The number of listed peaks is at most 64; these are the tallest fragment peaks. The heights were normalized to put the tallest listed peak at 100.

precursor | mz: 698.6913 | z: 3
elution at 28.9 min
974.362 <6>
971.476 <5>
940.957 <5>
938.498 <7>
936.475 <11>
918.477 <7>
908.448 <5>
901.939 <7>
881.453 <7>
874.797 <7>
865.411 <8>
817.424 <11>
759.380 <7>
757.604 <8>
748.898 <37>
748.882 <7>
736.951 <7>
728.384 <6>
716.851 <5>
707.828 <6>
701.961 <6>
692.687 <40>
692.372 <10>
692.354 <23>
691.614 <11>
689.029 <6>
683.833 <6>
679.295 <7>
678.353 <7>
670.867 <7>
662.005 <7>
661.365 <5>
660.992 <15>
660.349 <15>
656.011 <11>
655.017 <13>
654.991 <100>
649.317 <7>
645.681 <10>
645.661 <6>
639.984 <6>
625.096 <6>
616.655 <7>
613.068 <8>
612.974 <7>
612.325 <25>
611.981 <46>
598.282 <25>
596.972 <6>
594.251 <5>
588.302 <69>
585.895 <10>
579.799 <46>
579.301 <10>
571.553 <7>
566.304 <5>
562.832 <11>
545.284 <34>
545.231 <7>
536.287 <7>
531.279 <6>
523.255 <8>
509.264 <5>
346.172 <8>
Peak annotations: {"b10^2": 523.26, "y16^3": 579.30, "b11^2": 579.80, "y5": 598.28, "y18^3": 660.35, "b13-17^2": 683.83, "b13^2": 692.35, "precursor-18^3": 692.69, "b14^2": 748.90, "b15^2": 817.42, "b17-18^2": 908.45, "y8-18": 918.48, "y8": 936.48}
Best candidate: DRSASRDSGLLPQIHEAEI
P(correct): 0.90
Monoisotopic mass: 2093.0501 Da
Matched intensity: 28%
Bond coverage: 7 of 18
From protein: CUB and zona pellucida-like domain-containing protein 1 (Cuzd1, P70412)
Organism: Mus musculus
Observed mass: 2093.052 Da

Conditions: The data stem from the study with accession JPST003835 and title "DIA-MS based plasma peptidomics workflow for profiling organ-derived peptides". Organism of origin: Mus musculus. Conditions of this sample: material: pancreas; extract: endogenous peptide extract. The peptides were analyzed without enzymatic digestion. Mass spectrometer used: timsTOF HT.